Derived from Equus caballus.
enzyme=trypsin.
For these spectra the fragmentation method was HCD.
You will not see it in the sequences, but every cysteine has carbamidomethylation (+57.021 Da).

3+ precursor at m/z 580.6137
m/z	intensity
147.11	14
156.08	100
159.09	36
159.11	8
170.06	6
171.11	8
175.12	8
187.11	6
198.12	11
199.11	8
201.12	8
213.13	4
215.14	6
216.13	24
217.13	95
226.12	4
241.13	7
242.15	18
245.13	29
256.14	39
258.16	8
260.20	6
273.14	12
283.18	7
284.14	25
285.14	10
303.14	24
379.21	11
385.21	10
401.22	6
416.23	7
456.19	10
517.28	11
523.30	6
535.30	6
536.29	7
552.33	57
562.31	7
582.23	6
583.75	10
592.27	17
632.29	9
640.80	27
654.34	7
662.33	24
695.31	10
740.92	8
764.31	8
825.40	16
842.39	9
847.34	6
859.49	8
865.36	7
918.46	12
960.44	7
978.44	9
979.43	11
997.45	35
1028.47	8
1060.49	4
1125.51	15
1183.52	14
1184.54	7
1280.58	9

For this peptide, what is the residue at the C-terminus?
H, histidine.

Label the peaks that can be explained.
m/z 156.08: y1
m/z 303.14: y2
m/z 416.23: y3
m/z 517.28: y4
m/z 654.34: y5
m/z 825.40: y7
m/z 997.45: y9
m/z 1183.52: y10
m/z 592.27: y10++
m/z 1280.58: y11
m/z 640.80: y11++
m/z 216.13: b2
m/z 285.14: y2-H2O
m/z 979.43: y9-H2O
m/z 583.75: y10-NH3++
m/z 632.29: y11-NH3++
m/z 198.12: b2-H2O
m/z 199.11: b2-NH3
m/z 456.19: internal PWGD
m/z 159.09: Imm-W

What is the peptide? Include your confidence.
SKPFPWGDGNHTLFH
Conf.: 99%

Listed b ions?
b2.

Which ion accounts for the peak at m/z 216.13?
Peak at m/z 216.13, assigned b2: the first 2 residues (SK), charge 1+.

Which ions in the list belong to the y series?
y1, y2, y3, y4, y5, y7, y9, y10 and y11.

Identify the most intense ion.
At m/z 156.08 the ion is y1, which denotes the last residue (H), charge 1+.